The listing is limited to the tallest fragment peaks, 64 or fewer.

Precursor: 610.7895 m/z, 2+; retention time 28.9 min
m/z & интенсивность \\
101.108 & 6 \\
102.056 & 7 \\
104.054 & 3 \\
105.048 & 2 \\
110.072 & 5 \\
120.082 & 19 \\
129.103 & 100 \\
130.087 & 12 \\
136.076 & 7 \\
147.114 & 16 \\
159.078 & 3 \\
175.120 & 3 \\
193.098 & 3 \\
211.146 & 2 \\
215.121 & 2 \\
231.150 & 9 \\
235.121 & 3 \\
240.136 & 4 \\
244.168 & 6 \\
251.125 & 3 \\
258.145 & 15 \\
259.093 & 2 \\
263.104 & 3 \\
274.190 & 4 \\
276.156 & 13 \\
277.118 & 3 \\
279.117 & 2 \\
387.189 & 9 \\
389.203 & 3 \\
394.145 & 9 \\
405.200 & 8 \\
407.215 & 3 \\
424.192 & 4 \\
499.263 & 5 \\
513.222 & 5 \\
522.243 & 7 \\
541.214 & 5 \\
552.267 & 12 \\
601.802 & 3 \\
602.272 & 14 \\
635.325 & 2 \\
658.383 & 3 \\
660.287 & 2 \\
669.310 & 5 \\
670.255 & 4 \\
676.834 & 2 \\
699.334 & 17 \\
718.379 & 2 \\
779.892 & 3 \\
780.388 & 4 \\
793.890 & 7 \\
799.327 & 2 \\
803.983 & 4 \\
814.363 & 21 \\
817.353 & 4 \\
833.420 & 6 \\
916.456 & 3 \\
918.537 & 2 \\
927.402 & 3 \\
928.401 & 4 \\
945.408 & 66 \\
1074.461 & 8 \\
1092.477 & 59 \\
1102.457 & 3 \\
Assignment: KFMDFFEEK (prob. 99%)
Modifications: none
Chemical formula: C58H81N11O16S
Explained intensity: 79%
Bonds covered: 7 of 8
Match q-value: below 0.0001
Protein match: Uncharacterized protein (DEACI_1926, A0A8S0WFQ9)
Protein positions: 10-18
Organism: Acididesulfobacillus acetoxydans
Peak labels: 129.103 y1-H2O, 945.408 b7, 1092.477 y8, 814.363 y6, 120.082 F immonium, 699.334 y5, 147.114 y1, 258.145 y2-H2O, 602.272 precursor-NH3^2+, 276.156 y2, 552.267 y4, 130.087 y1-NH3, 387.189 y3-H2O, 394.145 int FMD, 405.200 y3, 1074.461 b8, 102.056 E immonium, 522.243 b4, 101.108 a1, 541.214 int FMDF, 669.310 b5, 928.401 b7-NH3, 424.192 int FFE, 104.054 M immonium, 407.215 b3, 277.118 int FE, 389.203 b3-H2O, 251.125 int FM-CO, 263.104 int DF, 927.402 b7-H2O, 259.093 int EE, 279.117 int FM

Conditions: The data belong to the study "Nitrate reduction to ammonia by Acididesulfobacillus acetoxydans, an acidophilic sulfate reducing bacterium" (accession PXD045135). Organism(s): Acididesulfobacillus acetoxydans. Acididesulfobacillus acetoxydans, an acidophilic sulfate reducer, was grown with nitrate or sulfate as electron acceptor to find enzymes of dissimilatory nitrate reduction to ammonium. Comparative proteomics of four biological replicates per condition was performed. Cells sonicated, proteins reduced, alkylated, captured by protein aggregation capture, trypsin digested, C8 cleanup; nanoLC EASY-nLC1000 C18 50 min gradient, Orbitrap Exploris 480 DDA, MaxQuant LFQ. The sample: strain: DSM 29876; material: cells; medium: anoxic basal medium with glycerol and yeast extract; time: mid-exponential phase; treatment: nitrate as electron acceptor (20 mM nitrate). Protease: trypsin. For these measurements the instrument was Orbitrap Exploris 480 and fragmentation was done by HCD.